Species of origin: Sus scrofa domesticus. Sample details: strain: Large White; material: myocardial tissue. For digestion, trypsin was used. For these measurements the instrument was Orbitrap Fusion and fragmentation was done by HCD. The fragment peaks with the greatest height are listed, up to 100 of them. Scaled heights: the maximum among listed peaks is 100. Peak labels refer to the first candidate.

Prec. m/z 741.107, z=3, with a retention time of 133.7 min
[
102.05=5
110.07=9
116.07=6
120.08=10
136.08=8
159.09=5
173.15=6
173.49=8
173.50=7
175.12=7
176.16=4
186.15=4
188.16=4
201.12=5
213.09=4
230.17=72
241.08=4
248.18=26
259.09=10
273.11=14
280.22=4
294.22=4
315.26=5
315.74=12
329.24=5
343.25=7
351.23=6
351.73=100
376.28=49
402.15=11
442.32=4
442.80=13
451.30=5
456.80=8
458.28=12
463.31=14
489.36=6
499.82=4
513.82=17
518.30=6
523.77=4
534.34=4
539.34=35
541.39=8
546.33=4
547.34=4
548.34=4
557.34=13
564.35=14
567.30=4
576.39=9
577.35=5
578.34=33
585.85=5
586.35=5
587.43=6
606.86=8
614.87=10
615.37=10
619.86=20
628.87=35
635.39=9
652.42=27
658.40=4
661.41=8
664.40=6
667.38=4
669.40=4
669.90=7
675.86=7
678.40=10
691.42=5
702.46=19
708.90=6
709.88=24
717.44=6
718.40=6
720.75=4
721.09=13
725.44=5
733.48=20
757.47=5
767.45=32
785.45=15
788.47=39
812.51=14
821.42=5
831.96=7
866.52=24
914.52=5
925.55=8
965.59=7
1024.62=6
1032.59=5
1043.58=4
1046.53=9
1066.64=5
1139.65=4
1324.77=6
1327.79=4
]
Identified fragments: E immonium 102.05, Y immonium 136.08, int. TV 201.12, int. DP 213.09, intact tag 230.17, b1²⁺ 294.22, b2²⁺ 351.73, y1 376.28, b4²⁺ 456.80, b5²⁺ 513.82, y2 539.34, b6²⁺ 578.34, b1 587.43, b7-H2O²⁺ 619.86, b7²⁺ 628.87, y3-NH3 635.39, y3 652.42, b8-H2O²⁺ 669.40, b8²⁺ 678.40, b2 702.46, y4 767.45, b10²⁺ 785.45, y5 866.52, b12-H2O²⁺ 914.52, y6 965.59, y7 1066.64
Putative peptide: (tmt)-K(tmt)DPLNETVVDLYK(tmt) 99%
Formula: C93[13C]12H172N19[15N]3O29
Calculated mass: 2220.2974 Da
Cleavages seen: 11 of 12
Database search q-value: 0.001
Measured neutral mass: 2220.299 Da